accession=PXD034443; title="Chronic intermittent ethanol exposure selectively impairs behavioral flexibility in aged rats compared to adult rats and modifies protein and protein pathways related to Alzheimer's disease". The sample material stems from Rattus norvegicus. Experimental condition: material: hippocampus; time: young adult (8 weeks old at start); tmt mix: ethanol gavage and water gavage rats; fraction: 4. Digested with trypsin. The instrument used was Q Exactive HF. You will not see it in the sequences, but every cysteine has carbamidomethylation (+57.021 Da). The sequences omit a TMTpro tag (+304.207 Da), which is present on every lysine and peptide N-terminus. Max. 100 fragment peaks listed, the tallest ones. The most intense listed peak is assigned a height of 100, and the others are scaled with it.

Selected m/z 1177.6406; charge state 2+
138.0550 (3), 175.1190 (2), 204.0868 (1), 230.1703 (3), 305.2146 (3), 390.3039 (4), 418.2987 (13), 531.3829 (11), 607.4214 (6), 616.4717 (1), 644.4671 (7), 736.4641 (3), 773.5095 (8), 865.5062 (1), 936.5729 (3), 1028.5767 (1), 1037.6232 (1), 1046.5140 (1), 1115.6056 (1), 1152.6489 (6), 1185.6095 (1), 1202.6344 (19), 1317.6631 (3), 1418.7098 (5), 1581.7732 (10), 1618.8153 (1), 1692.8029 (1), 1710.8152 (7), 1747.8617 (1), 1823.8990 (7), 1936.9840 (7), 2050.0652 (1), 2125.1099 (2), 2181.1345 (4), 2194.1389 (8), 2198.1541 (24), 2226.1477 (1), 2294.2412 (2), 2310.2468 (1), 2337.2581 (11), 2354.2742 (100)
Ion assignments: [(175.1190, "y1"), (607.4214, "y2"), (736.4641, "y3"), (865.5062, "y4"), (1028.5767, "y5"), (1115.6056, "y6"), (1202.6344, "y7"), (1317.6631, "y8"), (1418.7098, "y9"), (1581.7732, "y10"), (1710.8152, "y11"), (1823.8990, "y12"), (1936.9840, "y13"), (418.2987, "b1"), (531.3829, "b2"), (644.4671, "b3"), (773.5095, "b4"), (936.5729, "b5"), (1037.6232, "b6"), (1152.6489, "b7"), (1618.8153, "b11"), (1747.8617, "b12"), (1185.6095, "y7-NH3"), (1692.8029, "y11-H2O"), (390.3039, "a1"), (616.4717, "a3"), (2354.2742, "precursor"), (305.2146, "cleaved tag")]
ID: LLLEYTDSSYEEKR - 99%
PTMs: only the fixed ones
Molecular formula: C93[13C]14H170N20[15N]4O34
Theoretical neutral mass: 2353.2662 Da